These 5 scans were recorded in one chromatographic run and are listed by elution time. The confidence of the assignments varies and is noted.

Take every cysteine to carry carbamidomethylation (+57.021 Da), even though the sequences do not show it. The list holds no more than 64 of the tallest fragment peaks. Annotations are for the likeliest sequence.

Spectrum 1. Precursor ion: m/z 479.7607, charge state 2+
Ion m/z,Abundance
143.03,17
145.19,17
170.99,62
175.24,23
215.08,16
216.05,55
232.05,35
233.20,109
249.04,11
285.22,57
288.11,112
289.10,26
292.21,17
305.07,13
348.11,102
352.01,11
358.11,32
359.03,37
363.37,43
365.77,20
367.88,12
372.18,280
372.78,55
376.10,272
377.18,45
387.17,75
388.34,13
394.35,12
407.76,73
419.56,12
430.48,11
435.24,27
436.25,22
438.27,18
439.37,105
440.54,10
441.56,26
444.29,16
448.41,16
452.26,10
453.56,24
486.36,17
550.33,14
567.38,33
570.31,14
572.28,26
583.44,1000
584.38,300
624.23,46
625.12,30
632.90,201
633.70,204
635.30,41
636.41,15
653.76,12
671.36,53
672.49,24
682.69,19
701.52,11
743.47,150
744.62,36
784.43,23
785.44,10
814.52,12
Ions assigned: 175.24 = y1 +R | 288.11 = y2 +L | 387.17 = y3 +V | 583.44 = y5 +PV | 743.47 = y6 +C | 372.18 = y6^2 | 407.76 = y7^2 +A | 216.05 = b3 +SGA | 376.10 = b4 +C | 572.28 = b6 +PV | 671.36 = b7 +V | 784.43 = b8 +L | 358.11 = b4-H2O | 348.11 = a4 | 377.18 = b4 iso1 | 388.34 = y3 iso1 | 584.38 = y5 iso1 | 672.49 = b7 iso1 | 744.62 = y6 iso1 | 785.44 = b8 iso1
Match: SGACPVVLR
Confidence in the match: secure
Mods: only the fixed ones
Formula: C40H71N13O12S
Calculated monoisotopic mass: 957.5066 Da
Precursor mass error: +0.3 ppm
Cleavages seen: 6 of 8
Source protein: WAP four-disulfide core domain 2 (WFDC2, A0A8V0YTD7)
Protein positions: 189-197
Stretches of unproven order: S1-G2, P5-V6

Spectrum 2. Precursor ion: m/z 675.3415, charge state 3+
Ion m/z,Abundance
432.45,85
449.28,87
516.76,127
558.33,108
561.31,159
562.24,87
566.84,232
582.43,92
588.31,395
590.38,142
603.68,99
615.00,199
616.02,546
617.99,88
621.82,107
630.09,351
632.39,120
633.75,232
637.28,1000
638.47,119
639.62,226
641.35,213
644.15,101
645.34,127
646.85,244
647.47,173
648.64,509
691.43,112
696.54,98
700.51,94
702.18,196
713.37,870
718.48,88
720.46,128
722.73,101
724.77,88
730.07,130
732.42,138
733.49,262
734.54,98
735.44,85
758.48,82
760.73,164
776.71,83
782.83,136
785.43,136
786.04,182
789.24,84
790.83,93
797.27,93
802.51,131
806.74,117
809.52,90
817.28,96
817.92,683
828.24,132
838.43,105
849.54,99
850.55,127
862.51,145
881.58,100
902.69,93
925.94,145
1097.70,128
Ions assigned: 561.31 = y4 | 632.39 = y5 +A | 733.49 = y6 +T | 862.51 = y7 +E | 590.38 = y10^2 +GM(ox)L | 696.54 = y12^2 +VL | 760.73 = y13^2 +Q | 881.58 = y15^2 +KN | 588.31 = y15^3 | 637.28 = y16^3 +F | 732.42 = b6 or b13^2 | 734.54 = y6 iso1
Match: DFKNQVLGM(ox)LETAEKER
Confidence in the match: secure
Mods: oxidation on M9
Formula: C86H142N24O30S
Calculated monoisotopic mass: 2023.0044 Da
Precursor mass error: -0.9 ppm
Cleavages seen: 9 of 16
Source protein: Olfactomedin-like protein 3 (OLFML3, Q25C36)
Protein positions: 55-71
Stretches of unproven order: K3-N4, V6-L7, G8-L10, E14-R17

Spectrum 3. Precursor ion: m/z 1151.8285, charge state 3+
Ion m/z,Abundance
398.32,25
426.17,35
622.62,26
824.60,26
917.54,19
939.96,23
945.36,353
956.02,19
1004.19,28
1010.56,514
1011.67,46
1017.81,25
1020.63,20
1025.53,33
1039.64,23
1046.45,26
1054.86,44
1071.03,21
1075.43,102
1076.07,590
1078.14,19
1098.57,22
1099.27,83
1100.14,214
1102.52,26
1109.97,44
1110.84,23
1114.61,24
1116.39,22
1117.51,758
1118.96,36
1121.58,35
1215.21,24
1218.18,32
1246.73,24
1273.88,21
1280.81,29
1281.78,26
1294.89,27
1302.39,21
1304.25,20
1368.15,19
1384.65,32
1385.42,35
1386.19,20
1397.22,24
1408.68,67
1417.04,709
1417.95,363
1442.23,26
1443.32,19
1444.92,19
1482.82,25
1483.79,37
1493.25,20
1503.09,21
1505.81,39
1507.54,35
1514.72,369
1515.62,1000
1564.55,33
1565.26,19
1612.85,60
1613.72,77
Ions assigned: 1046.45 = y8 | 1071.03 = y17^2 | 1121.58 = y18^2 +T | 1417.04 = y23^2 | 1514.72 = y25^2 +PV | 1010.56 = y25^3 | 1075.43 = y27^3 +PV | 1099.27 = y28^3 +A | 426.17 = b5
Match: SAAPVPVPFCEGTCSTYSVYSFENNEM(ox)EHK
Confidence in the match: probable
Mods: oxidation on M27
Formula: C149H217N37O52S3
Calculated monoisotopic mass: 3452.4635 Da
Precursor mass error: +0.0 ppm
Cleavages seen: 7 of 29
Stretches of unproven order: S1-A2, P4-V5, P6-V7, P8-G12, C14-F22, E23-K30

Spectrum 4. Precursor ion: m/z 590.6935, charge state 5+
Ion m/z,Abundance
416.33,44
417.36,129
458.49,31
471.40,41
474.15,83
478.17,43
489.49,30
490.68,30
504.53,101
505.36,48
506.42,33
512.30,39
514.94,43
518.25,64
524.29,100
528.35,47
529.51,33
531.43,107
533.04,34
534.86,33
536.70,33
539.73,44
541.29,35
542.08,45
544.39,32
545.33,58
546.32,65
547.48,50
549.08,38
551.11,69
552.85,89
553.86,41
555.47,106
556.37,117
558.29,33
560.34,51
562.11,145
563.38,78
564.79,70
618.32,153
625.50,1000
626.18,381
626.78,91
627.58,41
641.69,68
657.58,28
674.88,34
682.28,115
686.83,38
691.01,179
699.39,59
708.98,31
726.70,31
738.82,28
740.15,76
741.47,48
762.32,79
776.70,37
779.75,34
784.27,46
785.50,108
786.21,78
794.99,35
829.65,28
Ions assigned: 625.50 = y11^2 | 682.28 = y6 or y12^2
Match: ATPCYYGNTATVQCLPEGHFVLVVPR
Confidence in the match: favoured

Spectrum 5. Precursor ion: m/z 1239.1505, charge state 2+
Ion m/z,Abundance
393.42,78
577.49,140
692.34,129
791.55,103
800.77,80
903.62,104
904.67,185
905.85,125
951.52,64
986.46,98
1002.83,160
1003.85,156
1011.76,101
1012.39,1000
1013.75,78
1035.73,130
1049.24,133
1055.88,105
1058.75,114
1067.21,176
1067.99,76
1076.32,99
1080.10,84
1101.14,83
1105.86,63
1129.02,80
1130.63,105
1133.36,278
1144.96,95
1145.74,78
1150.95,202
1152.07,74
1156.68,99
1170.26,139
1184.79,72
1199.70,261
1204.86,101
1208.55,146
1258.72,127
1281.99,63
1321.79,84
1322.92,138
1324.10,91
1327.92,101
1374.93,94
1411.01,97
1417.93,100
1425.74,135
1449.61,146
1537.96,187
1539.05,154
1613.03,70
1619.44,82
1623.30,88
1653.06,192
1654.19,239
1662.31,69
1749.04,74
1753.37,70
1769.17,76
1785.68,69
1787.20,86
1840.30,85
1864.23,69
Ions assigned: 393.42 = y3 +VFK | 791.55 = y7 | 904.67 = y8 +L | 1150.95 = y10 +M(ox)V | 1322.92 = y12 +TA | 1537.96 = y14 +SQ | 1653.06 = y15 +D | 1012.39 = y19^2 | 1076.32 = y20^2 +Q | 1327.92 = b13 | 1204.86 = y11-NH3 | 1067.21 = y20-H2O^2 | 1769.17 = b17-NH3 | 905.85 = y8 iso1 | 1152.07 = y10 iso1 | 1324.10 = y12 iso1 | 1539.05 = y14 iso1 | 1654.19 = y15 iso1
Match: NVLQPSSVDSQTAM(ox)VLVNANVFK
Confidence in the match: uncertain
Lower-ranked matches: DVLQPSSVDSQTAM(ox)VLVNAIVFK, outside chance
The fragments do not clearly separate these candidates.

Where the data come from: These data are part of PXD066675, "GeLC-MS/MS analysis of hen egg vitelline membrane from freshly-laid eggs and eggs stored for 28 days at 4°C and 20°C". The sample is from Gallus gallus. Sample conditions: strain: Lohmann Tradition laying hens; material: egg vitelline membrane; time: 28 days storage; treatment: storage at 4 °C. Proteins were subjected to digestion with trypsin. Recorded on LTQ Orbitrap Velos. Fragment m/z values are accurate only to about 0.5.